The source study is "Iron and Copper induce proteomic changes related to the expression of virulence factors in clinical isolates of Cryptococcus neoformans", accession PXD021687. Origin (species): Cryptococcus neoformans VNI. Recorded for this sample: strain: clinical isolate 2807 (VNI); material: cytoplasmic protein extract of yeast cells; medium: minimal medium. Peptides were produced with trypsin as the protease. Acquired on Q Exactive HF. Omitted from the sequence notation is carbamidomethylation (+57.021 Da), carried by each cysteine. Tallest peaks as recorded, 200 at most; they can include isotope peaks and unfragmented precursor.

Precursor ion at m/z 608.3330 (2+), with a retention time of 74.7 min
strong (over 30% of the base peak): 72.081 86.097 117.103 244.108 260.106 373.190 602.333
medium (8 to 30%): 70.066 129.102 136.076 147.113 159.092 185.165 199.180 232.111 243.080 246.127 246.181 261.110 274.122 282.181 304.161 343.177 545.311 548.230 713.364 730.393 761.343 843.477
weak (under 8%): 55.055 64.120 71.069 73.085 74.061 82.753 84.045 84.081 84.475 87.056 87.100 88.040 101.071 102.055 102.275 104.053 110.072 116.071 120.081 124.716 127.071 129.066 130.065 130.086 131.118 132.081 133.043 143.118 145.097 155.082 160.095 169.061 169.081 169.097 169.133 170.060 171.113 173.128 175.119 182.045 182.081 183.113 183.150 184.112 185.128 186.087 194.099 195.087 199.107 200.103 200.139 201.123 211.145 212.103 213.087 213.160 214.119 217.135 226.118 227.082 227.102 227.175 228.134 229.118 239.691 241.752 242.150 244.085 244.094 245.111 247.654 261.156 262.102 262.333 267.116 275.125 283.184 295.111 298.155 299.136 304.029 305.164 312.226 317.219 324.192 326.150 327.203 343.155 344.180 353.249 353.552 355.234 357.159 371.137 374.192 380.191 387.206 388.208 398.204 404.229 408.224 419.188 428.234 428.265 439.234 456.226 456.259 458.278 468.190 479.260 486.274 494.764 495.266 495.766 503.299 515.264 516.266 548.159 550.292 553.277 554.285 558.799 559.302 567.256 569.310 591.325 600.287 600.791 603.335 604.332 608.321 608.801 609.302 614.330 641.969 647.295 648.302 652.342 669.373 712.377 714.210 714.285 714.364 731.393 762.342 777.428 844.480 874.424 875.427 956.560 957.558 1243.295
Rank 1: VCILQGPMAVK
Confidence: 99%
Mods: only the fixed ones
Molecular formula: C53H94N14O14S2
Calculated monoisotopic mass: 1214.6515 Da
Mass error: -0.1 ppm
Backbone bonds with an ion: 9 of 10
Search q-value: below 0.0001
Precursor neutral mass: 1214.651 Da
Residues whose order the peaks leave open: P7-M8
What each peak is: imm P 70.07, imm P iso1 71.07, imm V 72.08, imm V iso1 73.09, imm Q-NH3 84.05, imm K-NH3 84.08, imm L/I 86.10, imm L/I iso1 87.10, imm Q 101.07, imm M 104.05, y1-H2O 129.10, y1-NH3 130.09, imm C(cam) 133.04, int AV-CO 143.12, y1 147.11, int GP 155.08, int AV 171.11, int QG 186.09, int IL-CO 199.18, int IL 227.18, a2 232.11, int LQ 242.15, int CI-CO 246.13, y2 246.18, b2 260.11, b2 iso1 261.11, int CI 274.12, int CI iso1 275.13, y3 317.22, int ILQ 355.23, int GPMA 357.16, b3 373.19, b3 iso1 374.19, int CIL 387.21, int CIL iso1 388.21, a4 458.28, b4 486.27, int CILQ 515.26, int CILQ iso1 516.27, y5 545.31, y10++ 558.80, y10++ iso1 559.30, y6 602.33, y6 iso1 603.34, b5 614.33, y7-NH3 713.36, y7-NH3 iso1 714.36, y7 730.39, y7 iso1 731.39, y8 843.48, y8 iso1 844.48, y9 956.56, y9 iso1 957.56